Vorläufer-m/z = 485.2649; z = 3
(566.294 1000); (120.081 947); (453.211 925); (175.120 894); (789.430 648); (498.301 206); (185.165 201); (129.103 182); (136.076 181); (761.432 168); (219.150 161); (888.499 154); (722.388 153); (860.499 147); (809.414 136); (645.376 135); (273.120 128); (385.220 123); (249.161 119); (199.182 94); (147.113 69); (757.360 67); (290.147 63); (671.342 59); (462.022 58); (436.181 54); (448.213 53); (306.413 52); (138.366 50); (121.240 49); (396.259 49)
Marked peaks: 120.08 imm(F); 136.08 imm(Y); 175.12 y1; 273.12 y2-17; 290.15 y2; 385.22 b3; 436.18 y3-17; 453.21 y3; 498.30 b4; 566.29 y4; 645.38 b5; 722.39 y6; 761.43 a7; 789.43 b7; 809.41 y7; 860.50 a8; 888.50 b8
Rank 1: IRDIFSGVIYDR, probability 99%
Modifications: none
Elemental formula: C66H104N18O19
Monoisotopic mass: 1452.7725 Da
Cleavages seen: 9 of 11
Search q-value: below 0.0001
From protein: Fructose-1,6-bisphosphatase class 3 (fbp, Q45597)
Observed mass: 1452.773 Da
Order taken from the database: I1-D3

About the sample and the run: Species of origin: Bacillus subtilis subsp. subtilis str. 168. Protease: trypsin. Instrument used: Q Exactive.